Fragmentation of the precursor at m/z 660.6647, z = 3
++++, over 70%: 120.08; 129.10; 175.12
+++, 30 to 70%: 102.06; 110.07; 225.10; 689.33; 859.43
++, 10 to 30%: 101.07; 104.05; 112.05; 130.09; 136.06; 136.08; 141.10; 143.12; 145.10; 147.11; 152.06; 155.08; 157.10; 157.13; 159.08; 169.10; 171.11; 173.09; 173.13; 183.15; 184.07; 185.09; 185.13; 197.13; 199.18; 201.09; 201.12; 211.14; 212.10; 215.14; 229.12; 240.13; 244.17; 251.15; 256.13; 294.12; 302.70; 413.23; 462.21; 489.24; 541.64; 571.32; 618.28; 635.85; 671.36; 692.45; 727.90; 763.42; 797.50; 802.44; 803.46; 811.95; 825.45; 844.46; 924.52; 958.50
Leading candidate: KKES(ph)VAEAVVGLAEQADR - 90%
Mods: phosphorylation on S4
Monoisotopic mass: 1978.9725 Da
Explained intensity: 26%
Bonds covered: 7 of 17
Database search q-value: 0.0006
Protein's organism: Neurospora crassa
Precursor neutral mass: 1978.972 Da
Peak identities: y1 +R (175.12), y4 +QAD (489.24), y5 +E (618.28), y8 +GLA (859.43), y9 +V (958.50), b2 2+ +KK (129.10), b8 2+ (462.21), b8-H3PO4 (825.45), b8-H3PO4 2+ (413.23), b9-H3PO4 (924.52), immonium Q (101.07), immonium E (102.06)

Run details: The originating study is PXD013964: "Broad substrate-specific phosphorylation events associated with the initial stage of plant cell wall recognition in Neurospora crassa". This sample is of Neurospora crassa origin. Conditions of this sample: strain: FGSC 2489; genotype: wild type; medium: Vogel's salts, pre-grown on 2% sucrose; treatment: D-xylose; dose: 2 mM; time: 2 minute; extract: IMAC phosphopeptide enrichment. Protease for the digest: trypsin. MS instrument: Q Exactive.